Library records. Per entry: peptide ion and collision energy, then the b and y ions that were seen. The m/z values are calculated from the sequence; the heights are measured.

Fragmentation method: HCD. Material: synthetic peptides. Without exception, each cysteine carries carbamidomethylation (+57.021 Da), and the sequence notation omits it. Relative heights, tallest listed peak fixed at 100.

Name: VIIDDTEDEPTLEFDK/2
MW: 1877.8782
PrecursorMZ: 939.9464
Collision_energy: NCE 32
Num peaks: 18
147.113 10 y(1)
213.160 100 b(2)
262.140 15 y(2)
326.244 5 b(3)
409.208 35 y(3)
538.251 32 y(4)
651.335 16 y(5)
657.345 2 b(6)
752.383 5 y(6)
849.435 79 y(7)
901.415 4 b(8)
978.478 20 y(8)
1093.505 26 y(9)
1222.547 15 y(10)
1323.595 16 y(11)
1438.622 15 y(12)
1553.649 25 y(13)
1666.733 13 y(14)

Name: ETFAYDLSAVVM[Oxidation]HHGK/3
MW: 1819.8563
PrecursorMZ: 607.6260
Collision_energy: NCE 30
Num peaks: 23
147.113 14 y(1)
204.134 13 y(2)
231.098 13 b(2)
341.193 16 y(3)
378.166 3 b(3)
412.216 3 y(7)²⁺
447.734 7 y(8)²⁺
449.203 6 b(4)
478.252 10 y(4)
491.250 23 y(9)²⁺
547.792 30 y(10)²⁺
605.306 51 y(11)²⁺
625.287 21 y(5)
686.838 100 y(12)²⁺
722.356 55 y(13)²⁺
724.356 44 y(6)
795.890 27 y(14)²⁺
823.424 30 y(7)
846.414 3 y(15)²⁺
894.461 23 y(8)
981.493 39 y(9)
1094.578 8 y(10)
1209.604 6 y(11)

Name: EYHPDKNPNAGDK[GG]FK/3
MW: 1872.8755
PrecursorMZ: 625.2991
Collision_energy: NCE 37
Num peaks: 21
147.113 18 y(1)
294.181 24 y(2)
390.206 8 y(6)²⁺
430.172 97 b(3)
442.698 4 b(7)²⁺
495.754 15 y(8)²⁺
536.319 46 y(3)
616.823 7 y(10)²⁺
642.252 8 b(5)
651.346 23 y(4)
674.336 4 y(11)²⁺
708.367 80 y(5)
722.863 23 y(12)²⁺
770.347 15 b(6)
779.405 85 y(6)
791.392 5 y(13)²⁺
884.390 7 b(7)
893.448 47 y(7)
990.500 100 y(8)
1104.543 15 y(9)
1347.665 4 y(11)

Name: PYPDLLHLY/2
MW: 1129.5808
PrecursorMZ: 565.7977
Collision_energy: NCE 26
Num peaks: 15
182.081 1 y(1)
261.123 43 b(2)
295.165 3 y(2)
418.719 9 b(7)²⁺
432.224 6 y(3)
435.740 17 y(7)²⁺
475.261 6 b(8)²⁺
517.271 8 y(8)²⁺
545.308 2 y(4)
658.392 3 y(5)
699.371 2 b(6)
773.419 2 y(6)
836.430 3 b(7)
870.472 100 y(7)
1033.535 5 y(8)

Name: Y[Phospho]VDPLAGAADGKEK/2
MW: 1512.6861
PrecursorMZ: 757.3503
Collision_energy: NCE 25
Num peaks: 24
147.113 3 y(1)
276.155 2 y(2)
343.105 21 b(2)
458.132 15 b(3)
461.272 9 y(4)
528.788 100 y(11)²⁺
555.185 7 b(4)
576.299 5 y(5)
586.301 56 y(12)²⁺
635.836 2 y(13)²⁺
647.336 12 y(6)
668.269 8 b(5)
718.373 5 y(7)
739.306 17 b(6)
775.394 43 y(8)
796.328 3 b(7)
846.432 34 y(9)
867.365 6 b(8)
938.402 3 b(9)
959.516 4 y(10)
1053.429 3 b(10)
1056.568 49 y(11)
1171.595 9 y(12)
1367.588 2 b(13)

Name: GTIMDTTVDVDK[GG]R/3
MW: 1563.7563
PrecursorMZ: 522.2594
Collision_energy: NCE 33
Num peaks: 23
159.076 15 b(2)
175.119 7 y(1)
209.132 1 y(2)²⁺
272.160 4 b(3)
316.180 2 y(4)²⁺
373.693 2 y(5)²⁺
417.257 49 y(2)
423.227 4 y(6)²⁺
473.751 3 y(7)²⁺
518.228 2 b(5)
524.275 4 y(8)²⁺
532.284 37 y(3)
581.789 3 y(9)²⁺
619.276 1 b(6)
631.352 28 y(4)
647.309 5 y(10)²⁺
703.851 1 y(11)²⁺
746.379 100 y(5)
845.448 36 y(6)
946.495 19 y(7)
1047.543 9 y(8)
1162.570 12 y(9)
1293.610 1 y(10)

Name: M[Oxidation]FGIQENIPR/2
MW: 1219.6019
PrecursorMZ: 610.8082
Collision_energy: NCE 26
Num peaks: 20
175.119 5 y(1)
272.172 80 y(2)
295.111 56 b(2)
352.133 34 b(3)
378.704 5 y(6)²⁺
385.256 10 y(3)
435.246 1 y(7)²⁺
463.756 2 y(8)²⁺
465.217 21 b(4)
499.299 18 y(4)
537.291 5 y(9)²⁺
593.275 12 b(5)
628.341 41 y(5)
722.318 4 b(6)
756.400 99 y(6)
836.361 4 b(7)
869.484 26 y(7)
926.505 100 y(8)
949.445 17 b(8)
1073.574 14 y(9)

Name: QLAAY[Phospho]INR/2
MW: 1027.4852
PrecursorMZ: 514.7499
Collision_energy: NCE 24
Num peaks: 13
175.119 6 y(1)
242.150 23 b(2)
289.162 12 y(2)
313.187 9 b(3)
358.660 51 y(5)²⁺
384.224 1 b(4)
394.179 100 y(6)²⁺
402.246 26 y(3)
450.721 4 y(7)²⁺
645.276 52 y(4)
716.313 69 y(5)
787.350 97 y(6)
900.434 5 y(7)